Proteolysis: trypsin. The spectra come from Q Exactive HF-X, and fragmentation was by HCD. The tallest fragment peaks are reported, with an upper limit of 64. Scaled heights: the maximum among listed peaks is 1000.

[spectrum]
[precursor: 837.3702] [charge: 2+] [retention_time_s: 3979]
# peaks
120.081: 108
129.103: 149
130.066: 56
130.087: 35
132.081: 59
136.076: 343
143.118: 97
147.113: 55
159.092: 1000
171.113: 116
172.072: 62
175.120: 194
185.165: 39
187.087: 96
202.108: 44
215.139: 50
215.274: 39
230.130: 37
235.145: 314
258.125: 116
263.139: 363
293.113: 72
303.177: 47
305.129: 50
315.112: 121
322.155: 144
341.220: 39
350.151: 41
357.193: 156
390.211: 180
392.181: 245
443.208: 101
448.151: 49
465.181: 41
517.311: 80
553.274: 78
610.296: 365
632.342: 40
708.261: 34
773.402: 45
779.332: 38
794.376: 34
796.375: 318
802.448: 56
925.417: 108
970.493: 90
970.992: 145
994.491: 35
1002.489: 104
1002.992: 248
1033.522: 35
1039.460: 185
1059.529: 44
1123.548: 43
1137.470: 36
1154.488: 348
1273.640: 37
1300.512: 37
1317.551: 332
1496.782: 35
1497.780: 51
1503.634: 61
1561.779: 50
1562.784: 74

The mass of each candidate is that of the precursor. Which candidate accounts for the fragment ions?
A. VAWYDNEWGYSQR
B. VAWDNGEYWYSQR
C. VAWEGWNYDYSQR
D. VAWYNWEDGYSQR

Select A (VAWYDNEWGYSQR).

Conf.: 99%
Fragment ions: y1+ at 175.120, y2+ at 303.177, y3+ at 390.211, y4+ at 553.274, y5+ at 610.296, y6+ at 796.375, y7+ at 925.417, y8+ at 1039.460, y9+ at 1154.488, y10+ at 1317.551, y11+ at 1503.634, b2+ at 171.113, b3+ at 357.193, y9-NH3+ at 1137.470, a2+ at 143.118, int AW-CO at 230.130, int AW at 258.125, int WY-CO at 322.155, int WY at 350.151, int WYD at 465.181, immonium Y at 136.076, immonium W at 159.092